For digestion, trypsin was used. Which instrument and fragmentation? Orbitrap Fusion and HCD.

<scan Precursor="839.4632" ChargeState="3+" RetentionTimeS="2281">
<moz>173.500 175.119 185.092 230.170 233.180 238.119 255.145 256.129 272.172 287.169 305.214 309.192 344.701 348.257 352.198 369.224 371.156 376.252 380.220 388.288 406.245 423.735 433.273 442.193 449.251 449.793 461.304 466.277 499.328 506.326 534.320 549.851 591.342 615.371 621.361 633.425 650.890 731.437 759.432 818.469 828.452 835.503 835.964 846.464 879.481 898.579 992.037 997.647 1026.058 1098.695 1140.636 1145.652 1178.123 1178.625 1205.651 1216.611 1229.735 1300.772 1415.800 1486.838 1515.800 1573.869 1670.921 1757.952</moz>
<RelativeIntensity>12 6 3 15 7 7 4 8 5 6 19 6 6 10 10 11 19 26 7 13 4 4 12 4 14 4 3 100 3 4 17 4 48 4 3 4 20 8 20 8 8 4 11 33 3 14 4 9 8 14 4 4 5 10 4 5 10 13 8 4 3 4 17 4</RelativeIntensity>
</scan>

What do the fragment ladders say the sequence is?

The precursor at m/z 839.4632, charge 3+, has a neutral mass of 2515.368 Da.

The y ladder begins at 19.018 (water plus a proton) and is read from the C-terminus:
y1 175.119: +156.101 = R
y2 272.172: +97.053 = P
y3 369.224: +97.052 = P
y4 466.277: +97.053 = P
y5 898.579: +432.302 = K(+304.21)
y6 997.647: +99.068 = V
y7 1098.695: +101.048 = T
y8 1229.735: +131.040 = M
y9 1300.772: +71.037 = A
y10 1415.800: +115.028 = D
y11 1486.838: +71.038 = A
y12 1573.869: +87.031 = S
y13 1670.921: +97.052 = P
y14 1757.952: +87.031 = S
From the final y ion to the whole peptide (MH+): 758.42 = a gap of unknown composition

b series read N-terminus first; origin at a proton (1.007):
b1 376.252: +375.245 = A with the terminal +304.21
b2 433.273: +57.021 = G
b3 534.320: +101.047 = T
b4 591.342: +57.022 = G
b6 759.432: +168.090 = a gap that may be A + P (this step gives no order)
b7 846.464: +87.032 = S
b(n) 1216.611: +370.147 = a gap of unknown composition

Sequence with mass gaps: (tmtpro)-AGTG[168.090]SPSADAMTVK(tmtpro)PPPR.

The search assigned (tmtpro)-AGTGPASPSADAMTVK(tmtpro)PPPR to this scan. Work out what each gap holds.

The gap of 168.090 is PA, calculated 168.090.
Whole peptide: calculated 2515.371 Da, measured 2515.368.

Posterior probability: 0.99
Assigned peaks: 175.119 = y1, 185.092 = internal SP, 238.119 = internal TGP-H2O, 255.145 = y2-NH3, 256.129 = internal TGP, 272.172 = y2, 305.214 = intact tag, 348.257 = a1, 352.198 = y3-NH3, 369.224 = y3, 371.156 = internal PSAD, 376.252 = b1, 433.273 = b2, 442.193 = internal PSADA, 449.251 = y4-NH3, 449.793 = y5 2+, 466.277 = y4, 499.328 = y6 2+, 506.326 = a3, 534.320 = b3, 549.851 = y7 2+, 591.342 = b4, 615.371 = y8 2+, 633.425 = internal TVK(tmtpro), 650.890 = y9 2+, 731.437 = a6, 759.432 = b6, 818.469 = a7, 828.452 = b7-H2O, 835.964 = y13 2+, 846.464 = b7, 879.481 = y14 2+, 898.579 = y5, 992.037 = y17 2+, 997.647 = y6, 1026.058 = b16 2+, 1098.695 = y7, 1216.611 = b11, 1229.735 = y8, 1300.772 = y9, 1415.800 = y10, 1486.838 = y11, 1573.869 = y12, 1670.921 = y13, 1757.952 = y14